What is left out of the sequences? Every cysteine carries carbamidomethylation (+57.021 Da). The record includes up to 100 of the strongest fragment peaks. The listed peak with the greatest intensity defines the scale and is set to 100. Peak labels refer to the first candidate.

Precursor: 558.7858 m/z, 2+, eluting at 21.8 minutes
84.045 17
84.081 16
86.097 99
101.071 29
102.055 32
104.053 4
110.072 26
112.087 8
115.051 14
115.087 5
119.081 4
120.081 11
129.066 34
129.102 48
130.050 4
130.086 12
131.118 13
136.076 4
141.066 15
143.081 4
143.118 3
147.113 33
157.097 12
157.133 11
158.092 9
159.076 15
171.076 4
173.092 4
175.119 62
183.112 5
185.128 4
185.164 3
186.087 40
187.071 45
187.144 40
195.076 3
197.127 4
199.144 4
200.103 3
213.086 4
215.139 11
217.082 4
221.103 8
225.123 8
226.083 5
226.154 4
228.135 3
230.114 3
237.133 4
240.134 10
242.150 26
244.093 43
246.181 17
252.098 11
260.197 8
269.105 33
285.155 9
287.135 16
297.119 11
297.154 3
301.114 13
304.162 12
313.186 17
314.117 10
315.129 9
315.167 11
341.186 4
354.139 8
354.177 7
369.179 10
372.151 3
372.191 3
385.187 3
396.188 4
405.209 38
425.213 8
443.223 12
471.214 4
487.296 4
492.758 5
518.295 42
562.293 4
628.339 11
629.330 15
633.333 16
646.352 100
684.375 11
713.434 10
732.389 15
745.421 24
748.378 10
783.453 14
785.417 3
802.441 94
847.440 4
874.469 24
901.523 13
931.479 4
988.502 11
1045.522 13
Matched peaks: y1 +R (175.119), y2 +E (304.162), y3 +T (405.209), y4 +L (518.295), y5 +Q (646.352), y6 +V (745.421), y7 +G (802.441), y8 +E (931.479), y9 +G (988.502), y10 +G (1045.522), b2 +AG (129.066), b3 +G (186.087), b4 +E (315.129), b5 +G (372.151), b6 +V (471.214), y2-NH3 (287.135), y5-H2O (628.339), y5-NH3 (629.330), y5-NH3(2+) (315.167), y7-NH3 (785.417), b4-H2O (297.119), b5-H2O (354.139), a2 (101.071), a3 (158.092), a6 (443.223), GG internal (115.051), GV-CO internal (129.102), GV internal (157.097), GE-CO internal (159.076), GE internal (187.071), LT-CO internal (187.144), LT-H2O internal (197.127), LT internal (215.139), GGE-H2O internal (226.083), VQ internal (228.135), QL internal (242.150), GGE internal (244.093), GVQ internal (285.155), GGEG internal (301.114), immonium E-H2O (84.045), immonium L/I (86.097), immonium E (102.055), immonium R-NH3 (112.087)
Peptide candidates:
1) AGGEGVQLTER [firm, 99%]
Modified residues: none; Chemical formula: C45H77N15O18; Explained intensity: 68%; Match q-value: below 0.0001; Protein's organism: Myxococcus xanthus; Precursor neutral mass: 1115.557 Da

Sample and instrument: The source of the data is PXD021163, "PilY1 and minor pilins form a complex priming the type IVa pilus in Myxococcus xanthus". The origin of the sample is Myxococcus xanthus DK 1622. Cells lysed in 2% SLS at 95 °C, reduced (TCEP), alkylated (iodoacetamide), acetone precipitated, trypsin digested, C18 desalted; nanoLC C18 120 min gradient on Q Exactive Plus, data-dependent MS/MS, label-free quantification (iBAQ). Sample details: strain: DK1622 derivative. Peptides were generated by digestion with trypsin.